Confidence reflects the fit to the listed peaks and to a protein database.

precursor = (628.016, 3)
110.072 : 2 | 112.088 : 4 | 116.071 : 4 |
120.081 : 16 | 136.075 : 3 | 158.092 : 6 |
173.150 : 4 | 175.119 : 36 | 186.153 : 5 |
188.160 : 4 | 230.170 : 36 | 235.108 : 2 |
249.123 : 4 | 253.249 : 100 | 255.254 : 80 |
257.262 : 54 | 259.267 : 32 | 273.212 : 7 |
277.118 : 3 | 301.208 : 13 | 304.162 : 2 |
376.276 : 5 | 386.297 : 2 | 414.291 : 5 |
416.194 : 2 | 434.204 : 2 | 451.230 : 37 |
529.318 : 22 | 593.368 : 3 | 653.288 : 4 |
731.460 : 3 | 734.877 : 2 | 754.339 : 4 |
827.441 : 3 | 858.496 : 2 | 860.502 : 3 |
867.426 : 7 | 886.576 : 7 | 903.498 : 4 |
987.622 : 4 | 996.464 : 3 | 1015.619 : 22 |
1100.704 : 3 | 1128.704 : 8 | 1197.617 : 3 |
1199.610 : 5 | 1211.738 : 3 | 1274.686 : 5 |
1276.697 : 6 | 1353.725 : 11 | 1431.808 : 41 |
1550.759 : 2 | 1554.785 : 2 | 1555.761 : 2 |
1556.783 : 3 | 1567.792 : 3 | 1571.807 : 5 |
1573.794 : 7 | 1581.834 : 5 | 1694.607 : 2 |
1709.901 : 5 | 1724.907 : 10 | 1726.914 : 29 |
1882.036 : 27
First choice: (tmt)-ALDK(tmt)ELTSDFER - 99%
Modified residues: a TMT 6/10/11-plex tag on the N-terminus and a TMT 6/10/11-plex tag on K4
Formula: C77[13C]8H138N18[15N]2O27
Explained intensity: 45%
Backbone bonds with an ion: 10 of 11
Protein: Annexin (KIW84_022274, A0A9D4YC37)
Protein's organism: Pisum sativum
Precursor neutral mass: 1881.026 Da
Order not fixed by the main ion series: S8-D9
Identified fragments: 1431.81 is b9; 451.23 is y3; 230.17 is tag ion; 175.12 is y1; 1882.04 is precursor; 529.32 is b3; 1015.62 is b5; 120.08 is immonium F; 301.21 is b1; 1353.73 is y9; 1128.70 is b6; 886.58 is b4; 867.43 is y7; 273.21 is a1; 158.09 is y1-17; 414.29 is b2; 1581.83 is y11; 653.29 is y5; 754.34 is y6; 112.09 is immonium R-17; 987.62 is a5; 1211.74 is b7-18; 996.46 is y8; 1100.70 is a6; 434.20 is y3-17; 304.16 is y2; 386.30 is a2; 734.88 is y10(2+)

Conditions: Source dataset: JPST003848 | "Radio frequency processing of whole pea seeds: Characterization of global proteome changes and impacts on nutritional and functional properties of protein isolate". Organism(s): Lathyrus oleraceus subsp. oleraceus. The protease used was trypsin. Mass spectrometer: Q Exactive.